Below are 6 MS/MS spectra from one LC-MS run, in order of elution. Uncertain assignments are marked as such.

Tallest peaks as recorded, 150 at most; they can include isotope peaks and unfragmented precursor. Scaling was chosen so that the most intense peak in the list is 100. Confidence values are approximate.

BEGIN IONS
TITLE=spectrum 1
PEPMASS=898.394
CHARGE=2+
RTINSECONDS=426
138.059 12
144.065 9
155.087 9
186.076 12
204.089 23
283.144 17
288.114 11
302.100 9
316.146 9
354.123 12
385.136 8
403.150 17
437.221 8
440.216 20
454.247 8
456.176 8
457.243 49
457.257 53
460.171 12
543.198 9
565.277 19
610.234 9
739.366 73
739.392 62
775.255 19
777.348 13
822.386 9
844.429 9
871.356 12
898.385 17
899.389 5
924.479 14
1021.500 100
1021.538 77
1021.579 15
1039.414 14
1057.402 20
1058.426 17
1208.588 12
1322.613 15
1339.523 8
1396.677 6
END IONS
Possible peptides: {"GETGEDGEPGQPGQPGQR": 0.90}
Elemental formula: C71H110N24O31; Order not shown by the fragments: G1-T3, G4-E5, D6-E8, G10-Q11, P12-Q14, P15-R18
Ion assignments:
ion	m/z
y10+	1021.50
y7+	739.39
y4+	457.26
b11+	1057.40
y13+	1322.61
y9+	924.48
b11-H2O+	1039.41
b3+	288.11
internal GED	302.10
b5-H2O+	456.18
b14+	1339.52

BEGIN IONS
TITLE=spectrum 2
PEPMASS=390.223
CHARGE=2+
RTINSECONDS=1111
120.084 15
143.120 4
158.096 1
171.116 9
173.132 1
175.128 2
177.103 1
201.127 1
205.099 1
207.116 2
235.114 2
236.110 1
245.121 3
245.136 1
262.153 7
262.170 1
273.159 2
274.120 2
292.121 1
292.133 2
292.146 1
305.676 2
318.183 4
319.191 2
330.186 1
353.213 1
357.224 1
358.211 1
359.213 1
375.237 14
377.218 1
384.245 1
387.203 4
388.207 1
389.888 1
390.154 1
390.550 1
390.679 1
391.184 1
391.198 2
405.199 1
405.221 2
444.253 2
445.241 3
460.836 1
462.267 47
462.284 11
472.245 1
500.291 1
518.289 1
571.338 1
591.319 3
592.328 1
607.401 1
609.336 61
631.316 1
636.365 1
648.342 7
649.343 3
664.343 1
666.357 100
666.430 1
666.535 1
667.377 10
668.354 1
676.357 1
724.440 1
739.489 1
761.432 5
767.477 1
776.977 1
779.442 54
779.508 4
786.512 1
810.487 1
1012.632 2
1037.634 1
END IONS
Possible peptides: {"LGFSISR": 0.90}
Elemental formula: C35H58N10O10; Order not shown by the fragments: S6-R7
Ion assignments:
ion	m/z
y6+	666.36
y5+	609.34
p+	779.44
y4+	462.27
immonium F	120.08
y3+	375.24
b2+	171.12
y2+	262.15
y6-H2O+	648.34
a2+	143.12
b4-H2O+	387.20
b3+	318.18
y2-NH3+	245.12
y5-H2O+	591.32
y4-NH3+	445.24
y6-H2O+ M+1	649.34
b4+	405.22
y4-H2O+	444.25
y3-NH3+	358.21
a4+	377.22
internal GF-CO	177.10
internal GF	205.10
y3-H2O+	357.22
b5-H2O+	500.29
y5-H2O+ M+1	592.33
b4-H2O+ M+1	388.21

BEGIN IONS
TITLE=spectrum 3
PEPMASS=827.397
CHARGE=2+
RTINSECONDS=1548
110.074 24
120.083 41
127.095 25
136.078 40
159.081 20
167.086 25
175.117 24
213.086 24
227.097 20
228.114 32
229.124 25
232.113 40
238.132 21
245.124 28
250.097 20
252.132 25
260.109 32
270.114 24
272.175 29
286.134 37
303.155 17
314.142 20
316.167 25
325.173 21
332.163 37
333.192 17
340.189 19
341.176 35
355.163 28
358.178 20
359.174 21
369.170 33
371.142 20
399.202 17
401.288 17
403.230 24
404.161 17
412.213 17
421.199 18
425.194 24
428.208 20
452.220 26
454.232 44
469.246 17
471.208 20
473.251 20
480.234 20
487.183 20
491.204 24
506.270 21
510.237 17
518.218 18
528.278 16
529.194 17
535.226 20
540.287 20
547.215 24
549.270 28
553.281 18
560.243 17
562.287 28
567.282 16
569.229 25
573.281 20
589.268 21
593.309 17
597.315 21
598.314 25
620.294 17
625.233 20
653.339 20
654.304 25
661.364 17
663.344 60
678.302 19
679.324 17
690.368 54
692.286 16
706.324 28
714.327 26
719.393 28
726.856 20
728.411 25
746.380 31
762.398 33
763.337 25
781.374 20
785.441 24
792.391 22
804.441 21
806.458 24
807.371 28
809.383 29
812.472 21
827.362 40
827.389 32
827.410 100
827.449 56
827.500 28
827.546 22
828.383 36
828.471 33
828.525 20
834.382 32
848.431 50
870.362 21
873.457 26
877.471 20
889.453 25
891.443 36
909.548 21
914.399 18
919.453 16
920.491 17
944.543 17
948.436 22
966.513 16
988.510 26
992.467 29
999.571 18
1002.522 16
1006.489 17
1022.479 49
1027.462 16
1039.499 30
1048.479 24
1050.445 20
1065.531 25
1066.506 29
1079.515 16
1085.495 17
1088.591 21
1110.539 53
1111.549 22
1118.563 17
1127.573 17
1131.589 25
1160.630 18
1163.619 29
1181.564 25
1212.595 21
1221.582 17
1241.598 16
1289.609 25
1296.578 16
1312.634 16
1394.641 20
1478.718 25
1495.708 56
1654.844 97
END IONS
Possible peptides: unknown

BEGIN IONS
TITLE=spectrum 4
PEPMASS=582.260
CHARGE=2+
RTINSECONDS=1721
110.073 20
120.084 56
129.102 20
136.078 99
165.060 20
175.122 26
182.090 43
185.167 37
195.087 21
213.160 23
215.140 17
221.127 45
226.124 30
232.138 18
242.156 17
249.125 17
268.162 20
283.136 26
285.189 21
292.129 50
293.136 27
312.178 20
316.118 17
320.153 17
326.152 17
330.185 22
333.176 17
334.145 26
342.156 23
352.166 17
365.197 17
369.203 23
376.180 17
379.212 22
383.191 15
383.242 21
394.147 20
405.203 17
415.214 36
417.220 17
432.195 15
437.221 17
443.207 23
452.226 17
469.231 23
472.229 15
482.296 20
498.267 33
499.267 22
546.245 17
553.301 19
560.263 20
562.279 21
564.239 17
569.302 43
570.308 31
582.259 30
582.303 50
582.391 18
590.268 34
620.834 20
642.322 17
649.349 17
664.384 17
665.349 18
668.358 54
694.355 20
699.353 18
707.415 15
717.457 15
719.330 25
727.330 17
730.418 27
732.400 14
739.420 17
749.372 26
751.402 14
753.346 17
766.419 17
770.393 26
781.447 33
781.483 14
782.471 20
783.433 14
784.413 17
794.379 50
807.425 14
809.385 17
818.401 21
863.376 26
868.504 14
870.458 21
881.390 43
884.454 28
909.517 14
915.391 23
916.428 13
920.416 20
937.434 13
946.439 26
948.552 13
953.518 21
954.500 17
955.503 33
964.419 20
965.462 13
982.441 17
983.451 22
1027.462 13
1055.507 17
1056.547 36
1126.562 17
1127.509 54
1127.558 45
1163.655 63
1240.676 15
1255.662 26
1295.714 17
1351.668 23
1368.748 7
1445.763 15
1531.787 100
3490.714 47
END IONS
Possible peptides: unassigned

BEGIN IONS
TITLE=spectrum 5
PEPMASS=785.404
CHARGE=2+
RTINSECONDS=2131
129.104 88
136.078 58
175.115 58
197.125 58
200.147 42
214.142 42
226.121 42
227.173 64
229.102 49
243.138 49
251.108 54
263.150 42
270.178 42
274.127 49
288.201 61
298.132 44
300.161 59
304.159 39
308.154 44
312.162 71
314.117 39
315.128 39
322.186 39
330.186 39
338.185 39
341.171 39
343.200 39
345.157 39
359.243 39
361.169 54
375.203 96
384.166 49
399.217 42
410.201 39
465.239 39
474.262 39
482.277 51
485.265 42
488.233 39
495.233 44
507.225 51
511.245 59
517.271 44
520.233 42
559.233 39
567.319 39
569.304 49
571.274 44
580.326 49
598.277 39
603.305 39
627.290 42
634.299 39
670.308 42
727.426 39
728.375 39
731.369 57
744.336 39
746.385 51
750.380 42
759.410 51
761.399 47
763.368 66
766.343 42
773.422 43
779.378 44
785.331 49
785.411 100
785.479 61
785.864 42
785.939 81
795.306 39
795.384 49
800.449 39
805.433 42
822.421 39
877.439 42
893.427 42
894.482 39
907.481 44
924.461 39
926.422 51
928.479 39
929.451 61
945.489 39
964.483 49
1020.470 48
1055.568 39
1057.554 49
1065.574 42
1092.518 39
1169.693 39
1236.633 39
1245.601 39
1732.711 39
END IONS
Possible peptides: no peptide assigned

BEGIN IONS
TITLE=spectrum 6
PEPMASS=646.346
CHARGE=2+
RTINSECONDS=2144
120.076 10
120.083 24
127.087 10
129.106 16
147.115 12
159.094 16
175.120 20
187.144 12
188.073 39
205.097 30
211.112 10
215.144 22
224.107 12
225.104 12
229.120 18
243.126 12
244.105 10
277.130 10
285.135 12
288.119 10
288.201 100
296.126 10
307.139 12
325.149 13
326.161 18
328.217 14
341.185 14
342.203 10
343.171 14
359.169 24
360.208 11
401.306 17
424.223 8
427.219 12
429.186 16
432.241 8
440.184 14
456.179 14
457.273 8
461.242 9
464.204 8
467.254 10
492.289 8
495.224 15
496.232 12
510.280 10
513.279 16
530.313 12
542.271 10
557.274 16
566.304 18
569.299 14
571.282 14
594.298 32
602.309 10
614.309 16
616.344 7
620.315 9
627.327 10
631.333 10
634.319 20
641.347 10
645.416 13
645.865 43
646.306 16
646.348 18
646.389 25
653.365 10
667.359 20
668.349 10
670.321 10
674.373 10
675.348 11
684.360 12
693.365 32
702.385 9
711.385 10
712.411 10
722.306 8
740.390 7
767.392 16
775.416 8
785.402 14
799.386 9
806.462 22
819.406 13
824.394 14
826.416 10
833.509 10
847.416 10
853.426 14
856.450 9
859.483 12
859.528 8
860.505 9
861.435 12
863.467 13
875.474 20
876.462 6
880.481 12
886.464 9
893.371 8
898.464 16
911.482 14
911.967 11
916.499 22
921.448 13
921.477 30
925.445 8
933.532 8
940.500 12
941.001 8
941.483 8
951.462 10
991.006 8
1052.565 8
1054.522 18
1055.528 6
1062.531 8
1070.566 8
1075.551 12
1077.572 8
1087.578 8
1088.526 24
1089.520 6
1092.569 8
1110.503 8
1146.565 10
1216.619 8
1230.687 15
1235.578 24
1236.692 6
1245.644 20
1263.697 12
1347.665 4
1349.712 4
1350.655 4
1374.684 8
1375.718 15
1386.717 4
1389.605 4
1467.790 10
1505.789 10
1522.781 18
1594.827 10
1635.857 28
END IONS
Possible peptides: no confident match

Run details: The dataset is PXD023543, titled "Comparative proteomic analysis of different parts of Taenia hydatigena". The sample is from Taenia hydatigena. The protein sample was treated with trypsin for digestion. Data were collected on TripleTOF 5600.